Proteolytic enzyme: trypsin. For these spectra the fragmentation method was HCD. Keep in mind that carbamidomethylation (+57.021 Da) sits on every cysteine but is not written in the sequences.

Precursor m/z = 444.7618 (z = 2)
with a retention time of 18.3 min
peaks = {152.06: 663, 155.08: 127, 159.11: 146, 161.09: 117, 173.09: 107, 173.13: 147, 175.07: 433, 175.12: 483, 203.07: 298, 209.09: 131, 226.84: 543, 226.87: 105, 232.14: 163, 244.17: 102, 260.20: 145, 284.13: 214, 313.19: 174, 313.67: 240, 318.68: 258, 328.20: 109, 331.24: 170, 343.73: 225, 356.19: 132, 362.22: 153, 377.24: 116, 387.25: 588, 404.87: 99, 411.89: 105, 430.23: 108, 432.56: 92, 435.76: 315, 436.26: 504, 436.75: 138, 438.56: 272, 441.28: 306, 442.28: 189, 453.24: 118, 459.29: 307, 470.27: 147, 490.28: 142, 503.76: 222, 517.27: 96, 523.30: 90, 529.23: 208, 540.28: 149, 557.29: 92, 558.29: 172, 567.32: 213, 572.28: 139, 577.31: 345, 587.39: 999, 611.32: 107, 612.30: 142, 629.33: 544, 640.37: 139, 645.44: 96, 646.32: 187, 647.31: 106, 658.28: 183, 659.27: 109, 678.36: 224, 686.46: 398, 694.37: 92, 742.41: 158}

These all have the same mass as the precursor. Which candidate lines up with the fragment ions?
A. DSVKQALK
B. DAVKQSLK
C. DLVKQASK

A, i.e. DSVKQALK. Number of matched b and y ions: 12 for A, 4 for B and 2 for C.

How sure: almost certain
Assigned peaks: 175.07 a2; 203.07 b2; 260.20 y2; 284.13 b3-H2O; 313.19 QAL internal; 328.20 KQA internal; 331.24 y3; 343.73 y6 2+; 387.25 y7 2+; 430.23 b4; 435.76 precursor-H2O 2+; 441.28 y4-H2O; 459.29 y4; 540.28 b5-H2O; 558.29 b5; 587.39 y5; 611.32 b6-H2O; 612.30 b6-NH3; 629.33 b6; 686.46 y6; 742.41 b7